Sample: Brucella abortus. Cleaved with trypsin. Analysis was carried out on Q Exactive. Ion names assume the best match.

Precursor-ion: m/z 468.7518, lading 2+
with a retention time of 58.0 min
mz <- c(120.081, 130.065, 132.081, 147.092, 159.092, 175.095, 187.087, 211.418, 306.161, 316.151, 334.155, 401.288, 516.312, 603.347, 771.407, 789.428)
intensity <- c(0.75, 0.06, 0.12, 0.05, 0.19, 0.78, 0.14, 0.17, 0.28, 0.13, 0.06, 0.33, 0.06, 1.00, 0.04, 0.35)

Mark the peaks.
imm(F) = 120.08; imm(W) = 159.09; a2 = 306.16; int(SDL) = 316.15; b2 = 334.16; y3 = 401.29; y4 = 516.31; y5 = 603.35; y6 = 789.43

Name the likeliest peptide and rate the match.
#1 FWSDLIR [99%]

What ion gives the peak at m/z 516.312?
Peak at m/z 516.312, assigned y4: the last 4 residues (DLIR), charge 1+.

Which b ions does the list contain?
b2.